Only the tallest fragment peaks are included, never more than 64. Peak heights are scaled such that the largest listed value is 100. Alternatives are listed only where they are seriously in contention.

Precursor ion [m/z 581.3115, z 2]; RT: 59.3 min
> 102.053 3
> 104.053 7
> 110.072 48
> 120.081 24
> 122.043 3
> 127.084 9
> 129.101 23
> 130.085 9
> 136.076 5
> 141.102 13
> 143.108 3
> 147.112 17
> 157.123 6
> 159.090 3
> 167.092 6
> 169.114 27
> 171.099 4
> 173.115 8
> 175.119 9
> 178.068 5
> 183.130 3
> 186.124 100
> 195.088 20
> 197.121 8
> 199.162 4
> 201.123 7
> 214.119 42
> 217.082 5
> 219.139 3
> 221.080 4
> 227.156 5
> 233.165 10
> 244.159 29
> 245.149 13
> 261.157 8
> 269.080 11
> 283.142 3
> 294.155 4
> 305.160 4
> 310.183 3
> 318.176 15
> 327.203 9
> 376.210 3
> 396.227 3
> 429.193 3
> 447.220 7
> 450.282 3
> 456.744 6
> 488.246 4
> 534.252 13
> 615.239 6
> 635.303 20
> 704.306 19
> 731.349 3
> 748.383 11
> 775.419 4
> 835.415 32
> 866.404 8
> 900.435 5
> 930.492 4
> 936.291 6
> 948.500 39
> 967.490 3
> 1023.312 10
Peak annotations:
y(1) 147.112
y(2) 261.157
y(3) 318.176
y(4) 447.220
y(5) 534.252
y(6) 635.303
y(7) 748.383
y(8) 835.415
y(9) 948.500
b(2) 214.119
b(3) 327.203
y(1)-H2O 129.101
y(1)-NH3 130.085
y(9)-H2O 930.492
b(4)-H2O 396.227
a(2) 186.124
internal LS 201.123
internal SE 217.082
Best hit: NVLSLTSEGNK (high, 99%)
Modified residues: none
Monoisotopic mass: 1160.6037 Da
Precursor mass error: +4.1 ppm
Bonds covered: 9 of 10
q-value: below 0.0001
Organism: Gallus gallus
Measured neutral mass: 1160.608 Da
Order not fixed by the main ion series: N1-V2

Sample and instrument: Species of origin: Gallus gallus. Conditions of this sample: strain: specific-pathogen-free White Leghorn; material: spleen; time: 4 days post-infection. Protease for the digest: trypsin. Mass spectrometer: Q Exactive.